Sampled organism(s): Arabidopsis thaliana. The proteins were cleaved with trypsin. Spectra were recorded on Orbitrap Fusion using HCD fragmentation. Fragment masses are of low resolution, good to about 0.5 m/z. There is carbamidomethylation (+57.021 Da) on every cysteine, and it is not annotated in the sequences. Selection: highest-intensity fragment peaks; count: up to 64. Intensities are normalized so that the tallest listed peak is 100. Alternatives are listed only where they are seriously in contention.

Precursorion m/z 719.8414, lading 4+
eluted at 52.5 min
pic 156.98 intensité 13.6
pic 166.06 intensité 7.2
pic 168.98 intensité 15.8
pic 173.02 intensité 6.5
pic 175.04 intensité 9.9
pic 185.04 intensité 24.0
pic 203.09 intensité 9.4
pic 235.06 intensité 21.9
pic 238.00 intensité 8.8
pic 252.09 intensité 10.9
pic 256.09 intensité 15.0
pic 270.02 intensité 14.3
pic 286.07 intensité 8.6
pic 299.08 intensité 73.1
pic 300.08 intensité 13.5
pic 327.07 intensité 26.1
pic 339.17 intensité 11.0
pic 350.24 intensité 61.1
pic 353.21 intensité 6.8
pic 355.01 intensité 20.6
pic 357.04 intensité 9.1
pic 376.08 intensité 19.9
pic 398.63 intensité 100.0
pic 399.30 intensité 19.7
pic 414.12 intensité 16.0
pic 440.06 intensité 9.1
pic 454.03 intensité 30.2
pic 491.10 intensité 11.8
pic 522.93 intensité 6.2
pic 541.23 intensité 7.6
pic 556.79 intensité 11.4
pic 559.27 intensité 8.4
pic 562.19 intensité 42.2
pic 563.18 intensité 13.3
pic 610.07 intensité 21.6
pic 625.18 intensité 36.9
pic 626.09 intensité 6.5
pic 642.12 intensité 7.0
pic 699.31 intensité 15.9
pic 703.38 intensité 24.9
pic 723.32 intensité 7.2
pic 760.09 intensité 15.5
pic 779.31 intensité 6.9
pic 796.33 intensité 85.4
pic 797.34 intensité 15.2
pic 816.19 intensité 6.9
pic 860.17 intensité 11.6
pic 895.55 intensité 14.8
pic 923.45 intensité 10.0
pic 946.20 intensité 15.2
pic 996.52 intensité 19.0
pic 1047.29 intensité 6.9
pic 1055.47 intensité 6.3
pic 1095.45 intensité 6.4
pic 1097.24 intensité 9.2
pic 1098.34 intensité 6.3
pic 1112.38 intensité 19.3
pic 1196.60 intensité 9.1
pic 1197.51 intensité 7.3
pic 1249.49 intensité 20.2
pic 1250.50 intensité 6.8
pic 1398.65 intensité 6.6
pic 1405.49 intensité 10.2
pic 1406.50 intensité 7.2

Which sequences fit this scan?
{"YYSPATTTTTASLIGVHGSGDPHADNSR": 0.99}

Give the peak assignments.
156.98 -> y1-H2O; 175.04 -> y1; 256.09 -> b4++; 299.08 -> a2; 327.07 -> b2; 350.24 -> y6++; 376.08 -> y3; 398.63 -> y7++; 414.12 -> b3; 491.10 -> y4; 556.79 -> y11++; 562.19 -> y5; 563.18 -> y5 M+1; 625.18 -> y12++; 699.31 -> y6; 703.38 -> y14++; 760.09 -> y15++; 779.31 -> y7-NH3; 796.33 -> y7; 797.34 -> y7 M+1; 860.17 -> y17++; 895.55 -> y18++; 946.20 -> y19++ or b19-H2O++; 996.52 -> y20++; 1047.29 -> y21++; 1055.47 -> y10; 1095.45 -> y11-NH3; 1112.38 -> y11; 1249.49 -> y12; 1250.50 -> y12 M+1; 1405.49 -> y14; 1406.50 -> y14 M+1

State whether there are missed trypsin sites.
No missed sites.

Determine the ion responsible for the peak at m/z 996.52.
m/z 996.52 is labelled y20++, which refers to the last 20 residues (TTASLIGVHGSGDPHADNSR), charge 2+.

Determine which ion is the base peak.
Ion: y7++. m/z: 398.63. Corresponds to the last 7 residues (PHADNSR), charge 2+.

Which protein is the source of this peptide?
Transcription factor SPATULA (SPT, Q9FUA4), residues 66 to 93 (not unique: other genes encoding it, 2).